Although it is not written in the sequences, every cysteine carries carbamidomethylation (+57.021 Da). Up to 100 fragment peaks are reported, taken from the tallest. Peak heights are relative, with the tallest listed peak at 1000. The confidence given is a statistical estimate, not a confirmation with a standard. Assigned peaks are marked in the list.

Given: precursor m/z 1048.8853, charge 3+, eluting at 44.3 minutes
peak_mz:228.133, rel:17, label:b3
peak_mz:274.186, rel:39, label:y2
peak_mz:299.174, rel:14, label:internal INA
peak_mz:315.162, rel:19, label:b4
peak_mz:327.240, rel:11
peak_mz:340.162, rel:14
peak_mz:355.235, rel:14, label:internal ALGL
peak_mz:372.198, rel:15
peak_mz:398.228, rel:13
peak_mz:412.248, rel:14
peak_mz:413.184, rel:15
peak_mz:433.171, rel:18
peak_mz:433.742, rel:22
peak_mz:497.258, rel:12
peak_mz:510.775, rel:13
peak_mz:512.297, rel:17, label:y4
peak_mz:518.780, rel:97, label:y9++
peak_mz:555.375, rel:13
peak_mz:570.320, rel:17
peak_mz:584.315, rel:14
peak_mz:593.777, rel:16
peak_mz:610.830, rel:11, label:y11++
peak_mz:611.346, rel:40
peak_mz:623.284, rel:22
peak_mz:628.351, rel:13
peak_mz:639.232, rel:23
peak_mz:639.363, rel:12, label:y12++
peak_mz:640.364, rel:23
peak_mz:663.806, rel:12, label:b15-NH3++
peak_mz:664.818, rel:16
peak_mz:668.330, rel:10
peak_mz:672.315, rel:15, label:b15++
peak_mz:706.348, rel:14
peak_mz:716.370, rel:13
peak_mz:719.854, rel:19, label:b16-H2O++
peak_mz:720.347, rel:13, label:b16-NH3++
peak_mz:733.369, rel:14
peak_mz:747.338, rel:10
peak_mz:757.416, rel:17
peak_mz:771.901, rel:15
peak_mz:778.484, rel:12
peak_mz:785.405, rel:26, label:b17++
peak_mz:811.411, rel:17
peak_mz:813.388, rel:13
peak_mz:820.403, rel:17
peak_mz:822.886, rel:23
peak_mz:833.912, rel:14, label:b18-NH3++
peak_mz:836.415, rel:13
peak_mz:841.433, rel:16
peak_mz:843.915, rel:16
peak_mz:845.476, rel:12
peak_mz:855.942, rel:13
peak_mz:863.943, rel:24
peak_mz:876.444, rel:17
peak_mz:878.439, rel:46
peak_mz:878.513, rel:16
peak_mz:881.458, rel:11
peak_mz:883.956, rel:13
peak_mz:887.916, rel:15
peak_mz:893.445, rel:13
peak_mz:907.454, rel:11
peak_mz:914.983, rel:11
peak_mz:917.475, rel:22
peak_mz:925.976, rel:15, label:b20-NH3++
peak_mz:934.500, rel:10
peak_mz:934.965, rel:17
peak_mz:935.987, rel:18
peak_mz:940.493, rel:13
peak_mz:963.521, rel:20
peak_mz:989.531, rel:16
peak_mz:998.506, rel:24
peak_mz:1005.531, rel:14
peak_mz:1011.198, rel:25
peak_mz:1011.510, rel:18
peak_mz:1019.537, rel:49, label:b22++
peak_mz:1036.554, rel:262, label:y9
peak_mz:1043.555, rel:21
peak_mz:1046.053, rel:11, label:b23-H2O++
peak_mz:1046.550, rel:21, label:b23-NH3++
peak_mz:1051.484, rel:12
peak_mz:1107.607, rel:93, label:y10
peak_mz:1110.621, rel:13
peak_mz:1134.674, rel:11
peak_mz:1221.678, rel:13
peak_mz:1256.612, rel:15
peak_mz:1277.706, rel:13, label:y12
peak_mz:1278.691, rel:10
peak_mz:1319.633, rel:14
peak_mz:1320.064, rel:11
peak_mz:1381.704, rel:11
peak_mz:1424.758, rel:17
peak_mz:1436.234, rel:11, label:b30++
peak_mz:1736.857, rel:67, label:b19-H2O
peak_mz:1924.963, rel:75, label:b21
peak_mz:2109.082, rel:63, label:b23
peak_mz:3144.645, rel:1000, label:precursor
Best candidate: GGLSAGDDGVRAEASLINALGLAPGQEITHVR
Certainty: probable, 90%
Mods: none
Molecular formula: C133H222N42O46
Calculated mass: 3143.6323 Da
Matched intensity: 65%
Bonds covered: 10 of 31
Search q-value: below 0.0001
Protein match: Arginine N-succinyltransferase, beta chain (CCNA_00617, A0A0H3C7E0)
Neutral mass: 3143.634 Da
Residues whose order the peaks leave open: G1-L3, A5-S15, N18-L20, P24-I28, T29-H30, V31-R32

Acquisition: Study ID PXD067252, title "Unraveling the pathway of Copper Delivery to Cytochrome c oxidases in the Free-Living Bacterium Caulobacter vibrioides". The sample was obtained from Caulobacter vibrioides NA1000. Recorded for this sample: strain: NA1000; material: whole cells. Enzymatic digestion was performed using trypsin. Note that the instrument was timsTOF Pro.